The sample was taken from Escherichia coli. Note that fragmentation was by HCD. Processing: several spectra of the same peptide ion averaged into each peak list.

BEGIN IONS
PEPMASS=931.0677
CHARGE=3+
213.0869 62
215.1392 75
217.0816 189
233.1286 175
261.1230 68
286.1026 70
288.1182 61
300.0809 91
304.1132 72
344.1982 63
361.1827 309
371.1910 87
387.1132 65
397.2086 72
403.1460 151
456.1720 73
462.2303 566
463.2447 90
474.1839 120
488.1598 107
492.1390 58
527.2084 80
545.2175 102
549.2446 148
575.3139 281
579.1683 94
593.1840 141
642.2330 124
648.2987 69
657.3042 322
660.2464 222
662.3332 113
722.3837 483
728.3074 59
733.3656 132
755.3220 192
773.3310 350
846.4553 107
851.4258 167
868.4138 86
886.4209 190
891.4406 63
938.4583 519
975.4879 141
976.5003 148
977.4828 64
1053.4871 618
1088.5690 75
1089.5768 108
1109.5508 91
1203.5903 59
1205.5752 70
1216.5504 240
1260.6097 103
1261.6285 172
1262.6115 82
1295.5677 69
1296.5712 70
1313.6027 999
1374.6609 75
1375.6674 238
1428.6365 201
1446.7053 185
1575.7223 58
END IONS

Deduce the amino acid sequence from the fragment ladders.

Since the precursor at m/z 931.0677 has charge 3+, its neutral mass is 2790.181 Da.

Starting from water plus a proton (19.018), the y series reads from the C-terminus:
y(n) 361.1827: +342.1649 = possibly R + W (order not shown)
y(n) 462.2303: +101.0476 = T
y(n) 575.3139: +113.0836 = L/I
y(n) 722.3837: +147.0698 = F
y(n) 851.4258: +129.0421 = E
y(n) 938.4583: +87.0325 = S
y(n) 1053.4871: +115.0288 = D
y(n) 1216.5504: +163.0633 = Y
y(n) 1313.6027: +97.0523 = P
y(n) 1428.6365: +115.0338 = D
From the last y ion to the whole peptide (MH+): 1362.55 = a stretch that the mass alone does not identify

Stepping through the b ions from the N-terminus, beginning from a proton (1.007):
b2 217.0816: +216.0743 = possibly C + L/I, or D + T, or E + S (order not shown)
b3 288.1182: +71.0366 = A
b4 403.1460: +115.0278 = D
b5 474.1839: +71.0379 = A
b6 545.2175: +71.0336 = A
b7 660.2464: +115.0289 = D
b8 773.3310: +113.0846 = L/I
b9 886.4209: +113.0899 = L/I

Across the two ladders, b 886.4209 to the complement of y 1428.6365: 477.14 = a stretch that the mass alone does not identify

From these steps alone: (216.0743 Da)ADAADLL(477.14 Da)DPYDSEFLT(342.1649 Da). Each L may be isoleucine.

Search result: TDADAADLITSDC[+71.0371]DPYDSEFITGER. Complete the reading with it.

Gap 216.0743 -> TD (216.075)
Gap 477.14 -> TSDC[+71.0371] (477.153)
Gap 342.1649 -> GER (342.165)
The whole peptide comes to 2790.181 Da, against 2790.181 measured.

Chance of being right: 99%
Explained peaks: {"y11": 1313.6027, "y9": 1053.4871, "y4": 462.2303, "y8": 938.4583, "y6": 722.3837, "b8": 773.3310, "y11++": 657.3042, "y3": 361.1827, "y5": 575.3139, "y10": 1216.5504, "b7": 660.2464, "y12": 1428.6365, "b8-H2O": 755.3220, "b9": 886.4209, "b2": 217.0816, "int PY-CO": 233.1286, "y7": 851.4258, "b4": 403.1460, "b7-H2O": 642.2330, "b5": 474.1839, "b6": 545.2175, "int AADL": 371.1910, "b6-H2O": 527.2084, "int IT": 215.1392, "b5-H2O": 456.1720, "int TSD": 304.1132, "y11-NH3": 1296.5712, "int TSD-H2O": 286.1026, "y11-H2O++": 648.2987, "int PY": 261.1230, "int DP": 213.0869, "b3": 288.1182, "int SDC[+71.0371]D": 492.1390}